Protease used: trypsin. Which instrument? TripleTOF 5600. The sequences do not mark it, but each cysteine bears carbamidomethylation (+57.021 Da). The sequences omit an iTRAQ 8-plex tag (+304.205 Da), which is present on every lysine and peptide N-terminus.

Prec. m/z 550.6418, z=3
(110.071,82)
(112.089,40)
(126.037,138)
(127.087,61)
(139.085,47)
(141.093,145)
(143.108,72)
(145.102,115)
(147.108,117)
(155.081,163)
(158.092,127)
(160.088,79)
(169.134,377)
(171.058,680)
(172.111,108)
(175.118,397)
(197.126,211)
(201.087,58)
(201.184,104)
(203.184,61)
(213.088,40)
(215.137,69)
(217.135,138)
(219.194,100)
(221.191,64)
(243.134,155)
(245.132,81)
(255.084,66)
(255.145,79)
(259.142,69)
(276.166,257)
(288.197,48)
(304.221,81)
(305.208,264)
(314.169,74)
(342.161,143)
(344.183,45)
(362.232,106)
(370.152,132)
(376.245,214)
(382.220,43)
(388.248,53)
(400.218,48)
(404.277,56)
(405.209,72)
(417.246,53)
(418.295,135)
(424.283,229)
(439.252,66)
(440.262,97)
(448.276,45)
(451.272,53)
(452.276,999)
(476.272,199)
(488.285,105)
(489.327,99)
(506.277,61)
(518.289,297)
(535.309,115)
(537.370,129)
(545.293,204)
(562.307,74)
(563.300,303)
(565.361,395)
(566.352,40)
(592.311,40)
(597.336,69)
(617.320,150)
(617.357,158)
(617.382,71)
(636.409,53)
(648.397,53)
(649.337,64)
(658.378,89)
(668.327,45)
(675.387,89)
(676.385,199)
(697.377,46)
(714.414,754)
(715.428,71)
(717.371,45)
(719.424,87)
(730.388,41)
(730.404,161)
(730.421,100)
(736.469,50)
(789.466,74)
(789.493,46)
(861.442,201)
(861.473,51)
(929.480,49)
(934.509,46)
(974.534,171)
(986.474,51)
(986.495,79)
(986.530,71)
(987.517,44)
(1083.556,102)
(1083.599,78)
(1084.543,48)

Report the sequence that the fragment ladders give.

Precursor neutral mass is 1648.904 Da (m/z 550.6418, charge state 3+).

The y series is read from the C-terminus and starts from water plus a proton (19.018):
y1 175.118: +156.100 = R
y3 417.246: +242.128 = possibly E + L/I (order not shown)
y4 488.285: +71.039 = A
y5 617.320: +129.035 = E
y6 730.404: +113.084 = L/I
y7 861.442: +131.038 = M
y8 974.534: +113.092 = L/I
Interval from the last y ion to the full peptide (MH+): 675.38 = a gap of unknown composition

For the b series, read from the N-terminus and start from a proton (1.007):
b1 362.232: +361.225 = G with the terminal +304.21
b2 476.272: +114.040 = N
b3 563.300: +87.028 = S
b4 676.385: +113.085 = L/I
b5 789.466: +113.081 = L/I

Sequence with mass gaps: GNSLLMLEA(242.128 Da)R. Mass does not tell L from I, so L stands for either.

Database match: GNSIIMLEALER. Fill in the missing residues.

LE accounts for the 242.128 gap (calc. 242.127).
Calculated mass 1648.912 Da; observed 1648.904 Da.

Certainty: very strong
Fragment annotation:
175.118  y1
417.246  y3
488.285  y4
617.320  y5
730.404  y6
861.442  y7
974.534  y8
362.232  b1
476.272  b2
563.300  b3
676.385  b4
789.466  b5
158.092  y1-NH3
400.218  y3-NH3
545.293  b3-H2O
658.378  b4-H2O
448.276  a2
535.309  a3
648.397  a4
314.169  int(LEA)
305.208  cleaved tag